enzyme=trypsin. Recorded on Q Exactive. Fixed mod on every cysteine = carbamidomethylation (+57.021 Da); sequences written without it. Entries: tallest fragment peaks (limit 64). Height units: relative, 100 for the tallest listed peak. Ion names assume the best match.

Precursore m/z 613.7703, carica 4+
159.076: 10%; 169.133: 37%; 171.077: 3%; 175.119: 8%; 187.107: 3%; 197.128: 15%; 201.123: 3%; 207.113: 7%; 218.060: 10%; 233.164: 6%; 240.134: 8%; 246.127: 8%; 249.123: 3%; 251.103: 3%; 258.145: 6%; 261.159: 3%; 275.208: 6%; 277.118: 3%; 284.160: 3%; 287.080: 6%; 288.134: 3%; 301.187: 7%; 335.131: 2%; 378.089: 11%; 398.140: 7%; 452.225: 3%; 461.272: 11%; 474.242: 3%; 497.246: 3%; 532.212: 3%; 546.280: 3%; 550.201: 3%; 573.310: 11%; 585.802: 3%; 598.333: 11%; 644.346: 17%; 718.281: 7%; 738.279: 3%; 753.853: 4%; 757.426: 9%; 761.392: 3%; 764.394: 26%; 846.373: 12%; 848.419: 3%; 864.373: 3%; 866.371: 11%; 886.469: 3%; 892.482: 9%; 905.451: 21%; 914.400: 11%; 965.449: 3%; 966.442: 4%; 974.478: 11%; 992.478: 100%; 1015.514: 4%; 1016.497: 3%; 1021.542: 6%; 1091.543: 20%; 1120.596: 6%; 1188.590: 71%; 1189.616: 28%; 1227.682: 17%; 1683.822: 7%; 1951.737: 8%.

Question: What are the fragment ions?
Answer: 275.208 y2 +KK | 461.272 y4 +GE | 598.333 y5 +H | 761.392 y6 +Y | 848.419 y7 +S | 905.451 y8 +G | 992.478 y9 +S | 1091.543 y10 +V | 546.280 y10^2 | 1188.590 y11 +P | 251.103 b2 +YS | 398.140 b3 +M(ox) | 974.478 y9-18 | 585.802 y11-18^2 | 169.133 int. PV-28 | 187.107 int. VS | 197.128 int. PV | 218.060 int. CG | 240.134 int. EK-18 | 258.145 int. EK | 284.160 int. PVS | 378.089 int. CGC | 452.225 int. HGEK

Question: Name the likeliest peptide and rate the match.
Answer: YSM(ox)STTSCGCLPVSGSYHGEKK, firm

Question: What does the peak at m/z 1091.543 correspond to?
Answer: m/z 1091.543 corresponds to y10, i.e. the last 10 residues (VSGSYHGEKK), charge 1+.